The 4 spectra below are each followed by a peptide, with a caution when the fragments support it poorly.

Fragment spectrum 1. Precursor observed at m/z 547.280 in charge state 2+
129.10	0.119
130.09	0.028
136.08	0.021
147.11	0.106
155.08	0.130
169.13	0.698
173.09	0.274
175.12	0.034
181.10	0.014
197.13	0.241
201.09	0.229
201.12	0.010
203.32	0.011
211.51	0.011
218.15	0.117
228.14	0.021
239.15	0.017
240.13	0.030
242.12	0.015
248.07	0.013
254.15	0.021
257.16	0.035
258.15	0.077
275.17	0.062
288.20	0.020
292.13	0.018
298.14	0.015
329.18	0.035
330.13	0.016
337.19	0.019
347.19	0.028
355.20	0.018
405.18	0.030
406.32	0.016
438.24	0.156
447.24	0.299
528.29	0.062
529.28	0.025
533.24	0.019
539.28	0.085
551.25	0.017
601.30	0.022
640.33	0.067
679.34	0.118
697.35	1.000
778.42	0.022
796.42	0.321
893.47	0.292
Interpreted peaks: y1 (147.11) | y2 (275.17) | y3 (438.24) | y4 (539.28) | y5 (640.33) | y6 (697.35) | y7 (796.42) | y8 (893.47) | y8^2+ (447.24) | b2 (201.09) | b3 (298.14) | y1-H2O (129.10) | y1-NH3 (130.09) | y2-H2O (257.16) | y2-NH3 (258.15) | y6-H2O (679.34) | y7-H2O (778.42) | a2 (173.09) | internal PV-CO (169.13) | internal PV (197.13) | internal PVG (254.15) | internal YQ (292.13) | internal PVGT (355.20) | imm. Y (136.08)
Candidates, best first:
- AEPVGTTYQK, probability 0.99
Mods: none
Monoisotopic mass: 1092.5451 Da
Intensity explained: 86%
Protein match: Drebrin (DBN1, Q16643)
Protein's organism: Homo sapiens
Stretches of unproven order: A1-E2

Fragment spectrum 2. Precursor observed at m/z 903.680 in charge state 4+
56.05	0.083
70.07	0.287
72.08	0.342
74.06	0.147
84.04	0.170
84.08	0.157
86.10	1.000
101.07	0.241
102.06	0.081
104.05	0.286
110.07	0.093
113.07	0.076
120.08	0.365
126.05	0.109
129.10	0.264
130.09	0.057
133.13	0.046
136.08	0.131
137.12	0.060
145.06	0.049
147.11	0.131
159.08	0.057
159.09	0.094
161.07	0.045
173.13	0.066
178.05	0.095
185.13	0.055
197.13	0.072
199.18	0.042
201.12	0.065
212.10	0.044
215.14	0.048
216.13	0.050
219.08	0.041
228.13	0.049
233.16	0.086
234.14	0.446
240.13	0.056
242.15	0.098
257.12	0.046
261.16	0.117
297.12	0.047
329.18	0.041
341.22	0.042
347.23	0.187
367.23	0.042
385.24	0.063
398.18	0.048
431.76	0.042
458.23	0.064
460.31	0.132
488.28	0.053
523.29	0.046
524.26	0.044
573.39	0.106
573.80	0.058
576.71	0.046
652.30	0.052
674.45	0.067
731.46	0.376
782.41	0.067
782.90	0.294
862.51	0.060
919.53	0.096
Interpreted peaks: y1 (147.11) | y1^2+ (74.06) | y2 (234.14) | y3 (347.23) | y4 (460.31) | y5 (573.39) | y6 (674.45) | y7 (731.46) | y8 (862.51) | y8^2+ (431.76) | y9 (919.53) | y1-H2O (129.10) | y1-NH3 (130.09) | y2-H2O (216.13) | y11-H2O^2+ (523.29) | internal GS (145.06) | internal GT (159.08) | internal SL-CO (173.13) | internal LT-H2O (197.13) | internal SL (201.12) | internal LT (215.14) | internal LGG (228.13) | internal LQ (242.15) | internal GTLL (385.24) | imm. E-H2O (84.04) | imm. K-NH3 (84.08) | imm. L/I (86.10) | imm. Q (101.07) | imm. E (102.06) | imm. M (104.05) | imm. H (110.07) | imm. F (120.08)
Candidates, best first:
- RKESESC(cam)DC(cam)LQGFQLTHSLGGGTGSGMGTLLISK, probability 0.90
Mods: carbamidomethylation on C7 and carbamidomethylation on C9
Monoisotopic mass: 3610.7178 Da
Intensity explained: 65%
Stretches of unproven order: R1-S25

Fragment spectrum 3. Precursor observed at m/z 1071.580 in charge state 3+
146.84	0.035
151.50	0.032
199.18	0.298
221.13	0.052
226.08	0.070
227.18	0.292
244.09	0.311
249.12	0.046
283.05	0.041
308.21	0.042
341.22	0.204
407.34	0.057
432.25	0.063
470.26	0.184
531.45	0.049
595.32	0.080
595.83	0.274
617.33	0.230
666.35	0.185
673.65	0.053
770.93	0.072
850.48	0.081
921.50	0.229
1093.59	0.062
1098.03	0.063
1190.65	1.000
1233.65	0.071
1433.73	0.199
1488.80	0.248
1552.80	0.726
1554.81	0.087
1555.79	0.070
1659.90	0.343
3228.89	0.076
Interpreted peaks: y4 (432.25) | y5 (595.32) | y6 (666.35) | y8 (850.48) | y9 (921.50) | y11 (1093.59) | y12 (1190.65) | y12^2+ (595.83) | y14 (1433.73) | y16 (1659.90) | internal II-CO (199.18) | internal NE-H2O (226.08) | internal II (227.18) | internal NE (244.09) | internal IIN (341.22) | internal IINE (470.26)
Candidates, best first:
- (ac)-ATKDAGTITGLNVLRIINEPTAAAIAYGLDK, probability 0.90
Mods: acetylation on the N-terminus
Monoisotopic mass: 3211.7452 Da
Intensity explained: 65%
Protein match: Heat shock-related 70 kDa protein 2 (HSPA2, P54652)
Protein's organism: Homo sapiens
Stretches of unproven order: A1-R15, N18-E19, T21-A22, A24-I25, G28-K31

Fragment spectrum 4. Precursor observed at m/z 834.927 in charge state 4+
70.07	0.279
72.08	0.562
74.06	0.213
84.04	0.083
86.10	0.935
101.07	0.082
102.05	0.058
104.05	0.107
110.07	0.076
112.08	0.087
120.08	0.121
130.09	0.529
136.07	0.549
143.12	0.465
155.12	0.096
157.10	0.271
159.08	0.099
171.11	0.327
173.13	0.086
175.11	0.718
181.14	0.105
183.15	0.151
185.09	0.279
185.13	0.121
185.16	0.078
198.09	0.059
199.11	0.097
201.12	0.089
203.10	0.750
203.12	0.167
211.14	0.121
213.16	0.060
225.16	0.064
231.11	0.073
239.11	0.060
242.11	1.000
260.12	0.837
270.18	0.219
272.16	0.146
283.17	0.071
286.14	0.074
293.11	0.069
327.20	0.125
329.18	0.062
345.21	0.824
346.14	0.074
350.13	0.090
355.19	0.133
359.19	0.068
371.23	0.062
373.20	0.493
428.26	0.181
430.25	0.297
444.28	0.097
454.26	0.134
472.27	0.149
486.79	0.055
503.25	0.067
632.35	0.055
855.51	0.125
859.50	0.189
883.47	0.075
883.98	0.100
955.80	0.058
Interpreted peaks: y27^3+ (955.80) | b2 (203.10) | b3 (260.12) | b4 (373.20) | b5 (472.27) | b2-H2O (185.09) | b3-H2O (242.11) | b4-H2O (355.19) | b5-H2O (454.26) | a1 (74.06) | a2 (175.11) | a4 (345.21) | a5 (444.28) | internal GI-CO (143.12) | internal GV (157.10) | internal TG (159.08) | internal GI (171.11) | internal VT-CO (173.13) | internal PI-CO (183.15) | internal AL (185.13) | internal IV-CO (185.16) | internal VT (201.12) | internal VM-CO (203.12) | internal PI (211.14) | internal IV (213.16) | internal VM (231.11) | internal TH (239.11) | internal GIV (270.18) | internal TGI (272.16) | internal VMD (346.14) | internal TGIV (371.23) | imm. P (70.07) | imm. V (72.08) | imm. L/I (86.10) | imm. M (104.05) | imm. H (110.07) | imm. Y (136.07)
Candidates, best first:
- TTGIVMDSGDGVTHTVPIYDGNALPHATLRLD, probability 0.60

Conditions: Source organism: Homo sapiens. Fragmentation technique: HCD.